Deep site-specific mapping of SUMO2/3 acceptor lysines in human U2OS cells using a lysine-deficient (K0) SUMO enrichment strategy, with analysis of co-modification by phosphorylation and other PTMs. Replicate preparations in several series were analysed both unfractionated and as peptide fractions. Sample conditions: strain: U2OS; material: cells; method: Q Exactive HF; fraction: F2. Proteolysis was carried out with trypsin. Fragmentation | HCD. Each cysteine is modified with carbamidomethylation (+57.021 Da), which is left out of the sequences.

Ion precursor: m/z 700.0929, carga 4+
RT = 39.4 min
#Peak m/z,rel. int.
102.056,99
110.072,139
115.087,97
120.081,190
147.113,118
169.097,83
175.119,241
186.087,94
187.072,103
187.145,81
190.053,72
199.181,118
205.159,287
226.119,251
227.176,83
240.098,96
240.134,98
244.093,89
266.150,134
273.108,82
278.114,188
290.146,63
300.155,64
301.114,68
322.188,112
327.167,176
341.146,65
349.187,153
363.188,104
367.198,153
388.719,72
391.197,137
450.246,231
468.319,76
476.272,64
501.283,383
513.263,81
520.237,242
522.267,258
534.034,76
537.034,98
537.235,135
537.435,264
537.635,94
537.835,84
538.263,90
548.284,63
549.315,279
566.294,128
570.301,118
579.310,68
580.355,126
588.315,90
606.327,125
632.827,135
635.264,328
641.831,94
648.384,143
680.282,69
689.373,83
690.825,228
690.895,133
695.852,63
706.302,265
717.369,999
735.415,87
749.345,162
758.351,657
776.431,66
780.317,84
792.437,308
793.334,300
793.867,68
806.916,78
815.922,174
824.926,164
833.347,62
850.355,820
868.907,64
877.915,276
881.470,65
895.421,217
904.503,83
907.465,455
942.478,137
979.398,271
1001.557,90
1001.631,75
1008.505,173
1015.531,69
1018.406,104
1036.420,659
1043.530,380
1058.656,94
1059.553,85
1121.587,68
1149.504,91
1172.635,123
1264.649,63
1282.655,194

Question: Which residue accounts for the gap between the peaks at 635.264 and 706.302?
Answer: Measured gap 71.038 versus residue mass 71.037: a match to alanine (A).

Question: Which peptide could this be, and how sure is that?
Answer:
  GRTPSAFPQTPAAPPATLGEGSADTEDR	99%

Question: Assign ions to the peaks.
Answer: b7+ (717.369), y8+ (850.355), y10+ (1036.420), y15++ (758.351), b10+ (1043.530), y5+ (635.264), y7+ (793.334), y18++ (877.915), y9+ (979.398), y6+ (706.302), b10++ (522.267), int(PQ) (226.119), y4+ (520.237), y1+ (175.119), b13+ (1282.655), immonium F (120.081), int(PQT) (327.167), b17-H2O++ (815.922), b17++ (824.926), y15-H2O++ (749.345), int(PPAT) (367.198), b9+ (942.478), b13-H2O++ (632.827), int(APP) (266.150), int(PQTPAA) (566.294), b6+ (570.301), y10-H2O+ (1018.406), int(GE) (187.072), immonium E (102.056), int(PAA) (240.134), b13++ (641.831), y11+ (1149.504), int(GEG) (244.093), int(PA) (169.097), a7+ (689.373), b10-H2O++ (513.263), a10+ (1015.531), y16++ (793.867), b18++ (881.470), y18-H2O++ (868.907), int(LGE) (300.155), y2+ (290.146), b13-H2O+ (1264.649)

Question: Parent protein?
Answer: Histone-lysine N-methyltransferase EHMT1 (EHMT1, Q9H9B1), residues 162 to 189.

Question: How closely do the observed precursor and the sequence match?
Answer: Calculated m/z: 700.0901; error: +3.9 ppm.

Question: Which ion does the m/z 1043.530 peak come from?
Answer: The identity of the m/z 1043.530 peak is b10+: the first 10 residues (GRTPSAFPQT), charge 1+.

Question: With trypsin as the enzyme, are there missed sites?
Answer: Count: 1. Location: after R2.